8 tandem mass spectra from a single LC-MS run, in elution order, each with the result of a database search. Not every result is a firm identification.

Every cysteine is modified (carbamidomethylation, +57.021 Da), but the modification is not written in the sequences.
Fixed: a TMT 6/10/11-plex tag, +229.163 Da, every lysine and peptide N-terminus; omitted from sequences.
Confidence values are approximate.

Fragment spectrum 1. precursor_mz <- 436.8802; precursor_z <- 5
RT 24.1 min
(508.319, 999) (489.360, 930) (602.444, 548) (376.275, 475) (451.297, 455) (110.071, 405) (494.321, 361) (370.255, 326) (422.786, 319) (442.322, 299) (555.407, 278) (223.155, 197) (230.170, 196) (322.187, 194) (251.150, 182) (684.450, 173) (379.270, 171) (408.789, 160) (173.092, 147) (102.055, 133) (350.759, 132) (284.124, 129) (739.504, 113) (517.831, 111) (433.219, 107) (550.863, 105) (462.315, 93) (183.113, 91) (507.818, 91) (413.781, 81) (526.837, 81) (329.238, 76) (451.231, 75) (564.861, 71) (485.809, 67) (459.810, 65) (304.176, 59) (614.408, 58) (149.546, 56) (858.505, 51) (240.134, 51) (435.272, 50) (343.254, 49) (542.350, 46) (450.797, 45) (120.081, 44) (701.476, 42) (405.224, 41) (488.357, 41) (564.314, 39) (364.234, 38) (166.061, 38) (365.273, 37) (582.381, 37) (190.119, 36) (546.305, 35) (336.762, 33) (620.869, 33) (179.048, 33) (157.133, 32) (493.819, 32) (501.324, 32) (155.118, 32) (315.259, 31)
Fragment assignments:
| m/z | ion |
|---|---|
| 376.275 | y1 |
| 489.360 | y2 |
| 602.444 | y3 |
| 739.504 | y4 |
| 370.255 | y4^2 |
| 462.315 | y6^2 |
| 526.837 | y7^2 |
| 343.254 | b1 |
| 350.759 | b2^2 |
| 379.270 | b3^2 |
| 422.786 | b4^2 |
| 451.297 | b5^2 |
| 508.319 | b6^2 |
| 564.861 | b7^2 |
| 517.831 | y7-H2O^2 |
| 413.781 | b4-H2O^2 |
| 620.869 | b8-NH3^2 |
| 315.259 | a1 |
| 223.155 | IH-CO internal |
| 251.150 | IH internal |
| 322.187 | AIH internal |
| 364.234 | IHI internal |
| 435.272 | AIHI internal |
| 451.231 | EAIH internal |
| 102.055 | immonium E |
| 110.071 | immonium H |
| 230.170 | tag ion |
Interpretation: LKGSGNLEAIHIIK
ID confidence: 99%
Competing matches: none in contention
Mass error: -0.7 ppm
Explained intensity: 68%
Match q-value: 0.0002
Taxon: Homo sapiens

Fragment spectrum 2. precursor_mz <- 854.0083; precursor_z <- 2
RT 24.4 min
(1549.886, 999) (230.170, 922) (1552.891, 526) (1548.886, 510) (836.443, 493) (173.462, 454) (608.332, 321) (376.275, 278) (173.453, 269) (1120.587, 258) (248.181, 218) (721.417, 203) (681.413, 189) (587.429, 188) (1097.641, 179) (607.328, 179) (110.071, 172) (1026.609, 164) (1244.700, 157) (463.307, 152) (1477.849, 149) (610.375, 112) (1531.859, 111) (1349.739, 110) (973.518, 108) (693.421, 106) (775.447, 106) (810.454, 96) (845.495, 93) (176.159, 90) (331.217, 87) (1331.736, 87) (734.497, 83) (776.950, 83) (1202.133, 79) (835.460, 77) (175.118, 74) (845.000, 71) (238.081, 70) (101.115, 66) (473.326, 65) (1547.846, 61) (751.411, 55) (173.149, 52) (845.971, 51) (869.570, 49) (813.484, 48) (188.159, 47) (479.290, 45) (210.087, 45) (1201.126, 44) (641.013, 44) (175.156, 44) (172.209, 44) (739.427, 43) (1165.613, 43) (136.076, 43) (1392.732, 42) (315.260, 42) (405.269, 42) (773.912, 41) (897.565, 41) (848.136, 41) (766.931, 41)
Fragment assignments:
| m/z | ion |
|---|---|
| 376.275 | y1 |
| 463.307 | y2 |
| 610.375 | y3 |
| 681.413 | y4 |
| 810.454 | y5 |
| 973.518 | y6 |
| 1120.587 | y7 |
| 587.429 | b1 |
| 734.497 | b2 |
| 897.565 | b3 |
| 1026.609 | b4 |
| 1097.641 | b5 |
| 1244.700 | b6 |
| 1331.736 | b7 |
| 869.570 | a3 |
| 845.000 | p-H2O^2 |
| 845.495 | p-NH3^2 |
| 136.076 | immonium Y |
| 230.170 | tag ion |
Interpretation: KFYEAFSK
ID confidence: 99%
Competing matches: none in contention
Mass error: +0.5 ppm
Explained intensity: 33%
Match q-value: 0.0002
Taxon: Homo sapiens

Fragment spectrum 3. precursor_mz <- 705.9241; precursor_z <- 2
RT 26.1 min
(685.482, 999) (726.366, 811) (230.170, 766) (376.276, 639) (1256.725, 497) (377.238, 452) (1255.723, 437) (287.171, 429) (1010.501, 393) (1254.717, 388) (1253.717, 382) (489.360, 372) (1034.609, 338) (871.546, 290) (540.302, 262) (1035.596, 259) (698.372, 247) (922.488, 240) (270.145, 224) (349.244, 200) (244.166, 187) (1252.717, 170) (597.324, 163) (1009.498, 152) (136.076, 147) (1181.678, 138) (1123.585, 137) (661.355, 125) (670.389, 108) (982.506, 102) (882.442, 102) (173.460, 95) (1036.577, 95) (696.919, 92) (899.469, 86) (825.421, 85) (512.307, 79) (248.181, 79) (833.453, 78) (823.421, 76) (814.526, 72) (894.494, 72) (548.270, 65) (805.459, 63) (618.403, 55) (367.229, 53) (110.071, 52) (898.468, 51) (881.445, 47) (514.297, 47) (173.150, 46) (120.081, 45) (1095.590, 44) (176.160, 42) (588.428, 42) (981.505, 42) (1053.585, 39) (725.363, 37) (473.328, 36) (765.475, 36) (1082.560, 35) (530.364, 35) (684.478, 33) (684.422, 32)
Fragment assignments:
| m/z | ion |
|---|---|
| 376.276 | y1 |
| 489.360 | y2 |
| 588.428 | y3 |
| 685.482 | y4 |
| 814.526 | y5 |
| 871.546 | y6 |
| 1034.609 | y7 |
| 377.238 | b1 |
| 540.302 | b2 |
| 597.324 | b3 |
| 726.366 | b4 |
| 823.421 | b5 |
| 922.488 | b6 |
| 349.244 | a1 |
| 512.307 | a2 |
| 698.372 | a4 |
| 894.494 | a6 |
| 696.919 | p-H2O^2 |
| 120.081 | immonium F |
| 136.076 | immonium Y |
| 230.170 | tag ion |
Interpretation: FYGEPVIK
ID confidence: 99%
Competing matches: none in contention
Mass error: +0.9 ppm
Explained intensity: 53%
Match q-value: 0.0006
Taxon: Homo sapiens

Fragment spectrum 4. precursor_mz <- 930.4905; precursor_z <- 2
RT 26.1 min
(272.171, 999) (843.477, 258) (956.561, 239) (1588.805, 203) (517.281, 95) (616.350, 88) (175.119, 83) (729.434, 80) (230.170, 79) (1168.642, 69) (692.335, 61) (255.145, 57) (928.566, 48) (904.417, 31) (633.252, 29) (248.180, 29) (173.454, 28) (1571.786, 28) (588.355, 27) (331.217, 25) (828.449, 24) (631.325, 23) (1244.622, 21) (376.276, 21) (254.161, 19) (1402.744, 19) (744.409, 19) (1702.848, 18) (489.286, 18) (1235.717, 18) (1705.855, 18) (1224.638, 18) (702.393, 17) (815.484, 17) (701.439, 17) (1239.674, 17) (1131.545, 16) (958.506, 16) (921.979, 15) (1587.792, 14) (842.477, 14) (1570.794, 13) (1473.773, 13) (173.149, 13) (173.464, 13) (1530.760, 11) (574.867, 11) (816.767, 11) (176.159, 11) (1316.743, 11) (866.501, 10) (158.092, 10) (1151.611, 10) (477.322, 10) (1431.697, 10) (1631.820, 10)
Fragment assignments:
| m/z | ion |
|---|---|
| 175.119 | y1 |
| 272.171 | y2 |
| 692.335 | y6 |
| 904.417 | y8 |
| 1131.545 | y10 |
| 1244.622 | y11 |
| 331.217 | b1 |
| 517.281 | b3 |
| 616.350 | b4 |
| 729.434 | b5 |
| 843.477 | b6 |
| 956.561 | b7 |
| 1168.642 | b9 |
| 1239.674 | b10 |
| 1402.744 | b11 |
| 1473.773 | b12 |
| 1588.805 | b13 |
| 158.092 | y1-NH3 |
| 254.161 | y2-H2O |
| 255.145 | y2-NH3 |
| 1151.611 | b9-NH3 |
| 1570.794 | b13-H2O |
| 1571.786 | b13-NH3 |
| 489.286 | a3 |
| 588.355 | a4 |
| 701.439 | a5 |
| 815.484 | a6 |
| 928.566 | a7 |
| 921.979 | p-NH3^2 |
| 633.252 | PDAYAD internal |
| 230.170 | tag ion |
Interpretation: TGEVLNIPDAYADPR
ID confidence: 99%
Competing matches: none in contention
Mass error: +2.0 ppm
Explained intensity: 87%
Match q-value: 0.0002
Taxon: Homo sapiens

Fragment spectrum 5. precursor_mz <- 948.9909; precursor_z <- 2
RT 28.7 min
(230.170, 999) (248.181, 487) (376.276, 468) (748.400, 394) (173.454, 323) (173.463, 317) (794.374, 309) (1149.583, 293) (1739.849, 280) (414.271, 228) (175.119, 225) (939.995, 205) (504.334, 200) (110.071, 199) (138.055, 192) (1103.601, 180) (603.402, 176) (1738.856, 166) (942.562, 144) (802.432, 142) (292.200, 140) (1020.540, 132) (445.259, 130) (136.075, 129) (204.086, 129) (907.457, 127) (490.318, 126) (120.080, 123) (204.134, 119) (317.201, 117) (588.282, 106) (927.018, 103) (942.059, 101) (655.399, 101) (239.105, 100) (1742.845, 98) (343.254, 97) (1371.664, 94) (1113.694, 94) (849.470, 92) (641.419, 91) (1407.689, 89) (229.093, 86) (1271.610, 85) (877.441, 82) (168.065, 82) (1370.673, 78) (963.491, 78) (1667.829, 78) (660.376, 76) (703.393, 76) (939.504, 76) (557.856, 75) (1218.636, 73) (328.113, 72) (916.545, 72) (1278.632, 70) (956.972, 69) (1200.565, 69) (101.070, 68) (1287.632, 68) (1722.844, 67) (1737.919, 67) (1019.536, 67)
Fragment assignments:
| m/z | ion |
|---|---|
| 175.119 | y1 |
| 748.400 | y6 |
| 877.441 | y7 |
| 1103.601 | y9 |
| 1218.636 | y10 |
| 317.201 | b1 |
| 794.374 | b6 |
| 907.457 | b7 |
| 1020.540 | b8 |
| 1149.583 | b9 |
| 120.080 | immonium F |
| 230.170 | tag ion |
Interpretation: SSSTSDILEPFTVER
ID confidence: 99%
Competing matches: none in contention
Mass error: -0.4 ppm
Explained intensity: 31%
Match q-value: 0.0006
Taxon: Homo sapiens

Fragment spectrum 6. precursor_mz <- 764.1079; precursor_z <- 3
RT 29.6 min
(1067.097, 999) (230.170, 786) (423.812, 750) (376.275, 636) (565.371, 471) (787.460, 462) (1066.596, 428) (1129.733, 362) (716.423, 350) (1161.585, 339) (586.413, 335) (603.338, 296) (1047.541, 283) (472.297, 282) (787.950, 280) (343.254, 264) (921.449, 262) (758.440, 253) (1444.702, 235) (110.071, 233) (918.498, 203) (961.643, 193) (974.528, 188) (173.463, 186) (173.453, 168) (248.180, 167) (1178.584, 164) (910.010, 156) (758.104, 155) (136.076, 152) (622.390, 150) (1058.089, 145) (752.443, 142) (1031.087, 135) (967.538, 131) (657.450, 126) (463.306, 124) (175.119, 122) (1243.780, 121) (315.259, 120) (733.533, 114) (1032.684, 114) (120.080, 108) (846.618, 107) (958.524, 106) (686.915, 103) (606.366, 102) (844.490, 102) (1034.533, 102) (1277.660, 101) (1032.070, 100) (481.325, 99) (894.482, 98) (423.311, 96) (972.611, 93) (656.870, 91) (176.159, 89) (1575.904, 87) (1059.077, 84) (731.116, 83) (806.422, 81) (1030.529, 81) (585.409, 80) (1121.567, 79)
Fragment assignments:
| m/z | ion |
|---|---|
| 376.275 | y1 |
| 733.533 | y2 |
| 846.618 | y3 |
| 423.812 | y3^2 |
| 961.643 | y4 |
| 481.325 | y4^2 |
| 1032.684 | y5 |
| 1129.733 | y6 |
| 565.371 | y6^2 |
| 1243.780 | y7 |
| 622.390 | y7^2 |
| 686.915 | y8^2 |
| 787.950 | y10^2 |
| 844.490 | y11^2 |
| 910.010 | y12^2 |
| 974.528 | y13^2 |
| 343.254 | b1 |
| 472.297 | b2 |
| 603.338 | b3 |
| 716.423 | b4 |
| 787.460 | b5 |
| 918.498 | b6 |
| 1047.541 | b7 |
| 1161.585 | b8 |
| 1444.702 | b11 |
| 315.259 | a1 |
| 758.104 | p-H2O^3 |
| 758.440 | p-NH3^3 |
| 230.170 | tag ion |
Interpretation: LEMIAMENPADLKK
ID confidence: 99%
Competing matches: none in contention
Mass error: -1.1 ppm
Explained intensity: 58%
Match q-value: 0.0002
Taxon: Homo sapiens

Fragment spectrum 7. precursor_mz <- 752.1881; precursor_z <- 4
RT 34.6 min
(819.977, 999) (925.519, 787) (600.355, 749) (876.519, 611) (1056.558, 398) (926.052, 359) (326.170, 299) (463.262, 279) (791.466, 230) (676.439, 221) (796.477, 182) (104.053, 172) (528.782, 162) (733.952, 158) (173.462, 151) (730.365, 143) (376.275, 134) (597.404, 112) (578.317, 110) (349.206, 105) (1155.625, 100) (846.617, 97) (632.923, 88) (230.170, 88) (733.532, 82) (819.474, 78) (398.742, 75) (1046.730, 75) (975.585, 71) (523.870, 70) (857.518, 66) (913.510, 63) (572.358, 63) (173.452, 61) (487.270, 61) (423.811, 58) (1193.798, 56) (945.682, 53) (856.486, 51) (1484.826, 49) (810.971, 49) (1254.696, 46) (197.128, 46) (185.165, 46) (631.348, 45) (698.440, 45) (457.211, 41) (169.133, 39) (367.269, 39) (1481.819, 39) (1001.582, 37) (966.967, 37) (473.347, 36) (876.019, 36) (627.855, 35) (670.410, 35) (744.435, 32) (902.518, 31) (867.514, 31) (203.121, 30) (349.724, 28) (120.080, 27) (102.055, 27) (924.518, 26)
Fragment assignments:
| m/z | ion |
|---|---|
| 376.275 | y1 |
| 733.532 | y2 |
| 367.269 | y2^2 |
| 846.617 | y3 |
| 423.811 | y3^2 |
| 945.682 | y4 |
| 473.347 | y4^2 |
| 1046.730 | y5 |
| 523.870 | y5^2 |
| 1193.798 | y6 |
| 597.404 | y6^2 |
| 632.923 | y7^2 |
| 676.439 | y8^2 |
| 733.952 | y9^2 |
| 791.466 | y10^2 |
| 819.977 | y11^2 |
| 876.519 | y12^2 |
| 926.052 | y13^2 |
| 975.585 | y14^2 |
| 902.518 | y21^3 |
| 487.270 | b3 |
| 600.355 | b4 |
| 796.477 | b6 |
| 925.519 | b7 |
| 1056.558 | b8 |
| 1155.625 | b9 |
| 1254.696 | b10 |
| 810.971 | y11-H2O^2 |
| 867.514 | y12-H2O^2 |
| 572.358 | a4 |
| 169.133 | PV-CO internal |
| 197.128 | PV internal |
| 326.170 | PVE internal |
| 457.211 | PVEM internal |
| 102.055 | immonium E |
| 104.053 | immonium M |
| 120.080 | immonium F |
| 230.170 | tag ion |
Interpretation: AEGIPVEMVVIGDDSAFTVLKK
ID confidence: 99%
Competing matches: none in contention
Mass error: +3.5 ppm
Explained intensity: 78%
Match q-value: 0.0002
Taxon: Homo sapiens

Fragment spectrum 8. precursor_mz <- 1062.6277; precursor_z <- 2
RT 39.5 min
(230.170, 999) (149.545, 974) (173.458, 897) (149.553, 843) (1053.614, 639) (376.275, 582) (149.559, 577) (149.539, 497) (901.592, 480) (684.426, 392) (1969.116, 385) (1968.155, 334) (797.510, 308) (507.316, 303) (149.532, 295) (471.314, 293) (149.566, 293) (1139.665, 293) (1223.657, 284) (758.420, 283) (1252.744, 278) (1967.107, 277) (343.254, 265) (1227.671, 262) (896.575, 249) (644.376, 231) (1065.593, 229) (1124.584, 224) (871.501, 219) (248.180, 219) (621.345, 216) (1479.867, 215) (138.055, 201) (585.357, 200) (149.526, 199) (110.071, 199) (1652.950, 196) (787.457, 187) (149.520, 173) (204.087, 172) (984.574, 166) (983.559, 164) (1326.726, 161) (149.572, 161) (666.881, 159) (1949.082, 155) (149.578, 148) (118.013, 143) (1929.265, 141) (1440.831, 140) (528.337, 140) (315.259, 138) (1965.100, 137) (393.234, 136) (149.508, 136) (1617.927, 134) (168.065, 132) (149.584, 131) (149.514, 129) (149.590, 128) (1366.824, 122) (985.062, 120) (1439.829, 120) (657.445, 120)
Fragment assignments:
| m/z | ion |
|---|---|
| 376.275 | y1 |
| 901.592 | y6 |
| 393.234 | b1 |
| 621.345 | b3 |
| 1124.584 | b8 |
| 1223.657 | b9 |
| 1053.614 | p-H2O^2 |
| 230.170 | tag ion |
Interpretation: YLDMGTTLVPLTTLK
ID confidence: 70%
Competing matches: none in contention

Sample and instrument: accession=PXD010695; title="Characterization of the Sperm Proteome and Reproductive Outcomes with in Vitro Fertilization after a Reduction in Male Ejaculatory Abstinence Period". The sample material stems from Homo sapiens. Protease: trypsin. Instrument and fragmentation method: Orbitrap Fusion, HCD.